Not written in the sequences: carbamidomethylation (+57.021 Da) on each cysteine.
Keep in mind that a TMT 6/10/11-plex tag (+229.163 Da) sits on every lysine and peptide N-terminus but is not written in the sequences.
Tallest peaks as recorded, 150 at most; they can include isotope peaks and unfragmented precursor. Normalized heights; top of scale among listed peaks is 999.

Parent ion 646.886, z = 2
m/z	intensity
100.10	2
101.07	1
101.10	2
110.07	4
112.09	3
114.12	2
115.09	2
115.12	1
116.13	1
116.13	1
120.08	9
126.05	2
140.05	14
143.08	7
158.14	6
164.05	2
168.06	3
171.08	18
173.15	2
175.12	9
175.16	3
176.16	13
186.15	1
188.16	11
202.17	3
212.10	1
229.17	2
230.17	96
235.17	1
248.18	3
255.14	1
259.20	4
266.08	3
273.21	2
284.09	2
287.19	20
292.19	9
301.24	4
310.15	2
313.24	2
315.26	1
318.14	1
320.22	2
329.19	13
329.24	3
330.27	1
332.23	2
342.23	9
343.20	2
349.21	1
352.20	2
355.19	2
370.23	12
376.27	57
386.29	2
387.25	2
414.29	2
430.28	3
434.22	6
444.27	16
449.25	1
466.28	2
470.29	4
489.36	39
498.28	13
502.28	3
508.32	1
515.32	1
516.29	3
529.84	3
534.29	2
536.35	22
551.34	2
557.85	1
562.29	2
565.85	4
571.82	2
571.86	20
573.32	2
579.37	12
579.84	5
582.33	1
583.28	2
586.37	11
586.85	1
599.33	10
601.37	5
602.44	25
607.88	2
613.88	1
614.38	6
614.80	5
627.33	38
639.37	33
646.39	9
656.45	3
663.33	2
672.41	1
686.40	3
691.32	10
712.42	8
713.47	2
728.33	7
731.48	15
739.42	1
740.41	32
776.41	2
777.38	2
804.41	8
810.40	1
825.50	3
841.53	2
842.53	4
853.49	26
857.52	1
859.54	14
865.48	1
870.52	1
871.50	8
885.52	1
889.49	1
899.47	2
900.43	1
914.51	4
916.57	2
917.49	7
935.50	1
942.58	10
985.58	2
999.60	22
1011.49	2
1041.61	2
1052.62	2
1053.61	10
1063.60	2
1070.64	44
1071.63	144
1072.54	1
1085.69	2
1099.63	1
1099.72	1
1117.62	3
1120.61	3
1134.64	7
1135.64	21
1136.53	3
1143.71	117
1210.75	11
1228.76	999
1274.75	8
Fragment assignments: 376.27: y1 +K, 489.36: y2 +L, 602.44: y3 +I, 731.48: y4 +E, 859.54: y5 +Q, 287.19: b1 +G, 434.22: b2 +M(ox), 562.29: b3 +Q, 691.32: b4 +E, 804.41: b5 +I, 917.49: b6 +L, 713.47: y4-H2O, 841.53: y5-H2O, 942.58: y6-CH4SO, 370.23: b2-CH4SO, 498.28: b3-CH4SO, 627.33: b4-CH4SO, 740.41: b5-CH4SO, 853.49: b6-CH4SO, 259.20: a1, 534.29: a3, 663.33: a4, 889.49: a6, 101.07: Q immonium, 230.17: whole tag
Interpretation: GM(ox)QEILK
ID confidence: 90%
Chemical formula: C51[13C]8H103N11[15N]2O16S | Monoisotopic mass: 1291.7576 Da | Share of listed intensity explained: 19% | Protein: Gelsolin-like domain-containing protein (NEMVEDRAFT_v1g158484, A7RGV0) | Residues: 221-227 | Organism: Nematostella vectensis | Observed mass: 1291.757 Da | Order not fixed by the main ion series: none

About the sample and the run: This sample is of Nematostella vectensis origin. Sample conditions: material: decellularized mesoglea (extracellular matrix). Digestion was done with trypsin. Mass spectrometer used: Q Exactive.